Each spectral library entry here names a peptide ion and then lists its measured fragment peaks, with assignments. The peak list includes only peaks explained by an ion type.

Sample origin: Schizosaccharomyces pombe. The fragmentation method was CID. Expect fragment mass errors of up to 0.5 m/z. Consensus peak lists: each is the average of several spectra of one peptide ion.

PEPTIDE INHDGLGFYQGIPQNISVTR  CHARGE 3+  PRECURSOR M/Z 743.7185
- 457.90;0.35 y8^2
- 462.30;0.07 y4
- 573.40;0.03 b10^2
- 575.50;0.03 y5
- 602.00;0.10 b11^2
- 649.60;0.31 b12-18^2
- 658.50;0.36 b12^2
- 689.50;0.08 y6
- 690.60;0.03 y6 iso1
- 707.30;0.03 b7
- 854.40;0.03 b8
- 884.60;0.05 b16^2
- 914.50;1.00 y8
- 915.50;0.35 y8 iso1
- 977.70;0.03 b18^2
- 1084.60;0.05 y10
- 1085.70;0.02 y10 iso1
- 1202.50;0.04 b11
- 1315.60;0.14 b12
- 1316.60;0.09 b12 iso1
Confidence: near certain, 99%

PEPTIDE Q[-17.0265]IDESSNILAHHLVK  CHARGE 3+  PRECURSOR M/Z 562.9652
- 340.20;0.07 b3
- 359.20;0.03 y3
- 482.40;0.35 y13-18^3
- 488.40;0.21 y13^3
- 527.80;0.10 b10^2
- 610.00;1.00 y11^2
- 674.30;0.29 y12^2
- 704.40;0.04 y6
- 723.00;0.13 y13-18^2
- 732.10;0.39 y13^2
Confidence: very likely, 95%

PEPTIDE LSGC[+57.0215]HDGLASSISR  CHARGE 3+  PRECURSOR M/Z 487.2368
- 201.20;0.10 b2
- 262.20;0.17 y2
- 310.80;0.10 y6^2
- 375.30;0.32 y3
- 411.90;0.25 b8-18^2
- 420.80;0.19 b8^2 or y12^3
- 447.30;0.36 b9-18^2
- 453.20;0.10 y9^2
- 456.40;0.42 b9^2
- 462.40;0.46 y4
- 463.50;0.12 y4 iso1
- 534.50;0.19 b11-18^2
- 549.30;1.00 y5
- 550.30;0.20 y5 iso1
- 620.40;0.47 y6
- 630.50;0.99 y12^2
- 674.00;0.50 y13^2
- 727.30;0.12 b7
- 840.40;0.25 b8
- 841.40;0.09 b8 iso1
- 911.50;0.12 b9
Confidence: near certain, 99%